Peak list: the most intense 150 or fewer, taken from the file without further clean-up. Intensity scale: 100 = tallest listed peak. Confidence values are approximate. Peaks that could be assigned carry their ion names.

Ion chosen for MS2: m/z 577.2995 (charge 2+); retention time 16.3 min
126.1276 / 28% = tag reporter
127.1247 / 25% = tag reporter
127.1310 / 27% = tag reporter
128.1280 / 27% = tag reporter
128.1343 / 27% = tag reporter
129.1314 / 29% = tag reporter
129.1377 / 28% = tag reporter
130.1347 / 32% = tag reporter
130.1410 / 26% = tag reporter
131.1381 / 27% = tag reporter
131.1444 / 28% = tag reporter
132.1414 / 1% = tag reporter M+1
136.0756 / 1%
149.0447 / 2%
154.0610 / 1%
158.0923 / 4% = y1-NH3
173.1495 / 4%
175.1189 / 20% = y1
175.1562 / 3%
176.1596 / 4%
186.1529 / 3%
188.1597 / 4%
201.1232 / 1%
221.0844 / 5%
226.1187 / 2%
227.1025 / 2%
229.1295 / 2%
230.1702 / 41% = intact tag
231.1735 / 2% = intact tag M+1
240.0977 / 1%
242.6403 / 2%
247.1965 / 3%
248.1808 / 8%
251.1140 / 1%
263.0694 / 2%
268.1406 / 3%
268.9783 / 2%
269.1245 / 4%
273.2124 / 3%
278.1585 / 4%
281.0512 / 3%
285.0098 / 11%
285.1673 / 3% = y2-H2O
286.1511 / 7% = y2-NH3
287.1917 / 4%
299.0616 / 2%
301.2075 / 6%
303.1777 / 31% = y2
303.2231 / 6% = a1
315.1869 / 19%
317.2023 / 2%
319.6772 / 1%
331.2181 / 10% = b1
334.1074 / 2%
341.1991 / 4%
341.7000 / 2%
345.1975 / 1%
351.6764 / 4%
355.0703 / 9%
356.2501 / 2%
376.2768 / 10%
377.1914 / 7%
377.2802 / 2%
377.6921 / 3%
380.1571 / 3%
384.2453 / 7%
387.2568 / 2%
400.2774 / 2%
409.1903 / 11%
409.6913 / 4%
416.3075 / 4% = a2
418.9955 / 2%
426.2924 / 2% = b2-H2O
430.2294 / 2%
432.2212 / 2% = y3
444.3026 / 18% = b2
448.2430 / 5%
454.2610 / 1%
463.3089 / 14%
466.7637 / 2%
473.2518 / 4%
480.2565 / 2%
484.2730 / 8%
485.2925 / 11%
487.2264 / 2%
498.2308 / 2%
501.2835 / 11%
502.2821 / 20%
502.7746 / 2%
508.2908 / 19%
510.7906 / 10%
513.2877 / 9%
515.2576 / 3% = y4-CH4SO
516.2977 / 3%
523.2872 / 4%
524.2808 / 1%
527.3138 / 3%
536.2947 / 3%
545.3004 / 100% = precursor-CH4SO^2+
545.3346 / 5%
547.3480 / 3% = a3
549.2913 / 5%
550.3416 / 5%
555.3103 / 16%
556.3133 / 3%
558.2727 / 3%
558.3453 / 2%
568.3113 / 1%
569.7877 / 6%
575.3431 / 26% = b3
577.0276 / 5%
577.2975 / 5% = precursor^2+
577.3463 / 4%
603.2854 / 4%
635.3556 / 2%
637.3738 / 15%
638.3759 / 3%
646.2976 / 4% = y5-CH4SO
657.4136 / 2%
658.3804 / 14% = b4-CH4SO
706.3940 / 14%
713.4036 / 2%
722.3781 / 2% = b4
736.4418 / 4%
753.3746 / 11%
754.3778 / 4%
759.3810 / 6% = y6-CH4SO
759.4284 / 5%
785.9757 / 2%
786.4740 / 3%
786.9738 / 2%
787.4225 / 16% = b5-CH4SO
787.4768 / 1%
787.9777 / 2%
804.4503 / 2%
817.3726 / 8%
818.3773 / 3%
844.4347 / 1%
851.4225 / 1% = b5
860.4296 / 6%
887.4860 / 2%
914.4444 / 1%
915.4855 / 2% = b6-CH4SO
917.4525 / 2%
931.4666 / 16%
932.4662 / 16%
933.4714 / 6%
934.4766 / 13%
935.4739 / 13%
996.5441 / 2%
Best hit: [TMT6plex]-TLMM[Oxidation]EQR
Assignment confidence: 0.95
Alternative assignments: none
PTMs: a TMT 6/10/11-plex tag on the N-terminus and oxidation on M4 | Elemental formula: C44[13C]4H85N12[15N]O15S2 | Theoretical neutral mass: 1152.5834 Da | Intensity explained: 54% | Backbone bonds with an ion: 6 of 6 | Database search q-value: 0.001 | Measured neutral mass: 1152.584 Da | Order not shown by the fragments: none

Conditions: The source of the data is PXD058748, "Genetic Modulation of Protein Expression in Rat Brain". Origin (species): Rattus norvegicus. The sample: material: whole brain. Protein digestion was performed with trypsin. The instrument was Orbitrap Fusion, and the fragmentation method was HCD.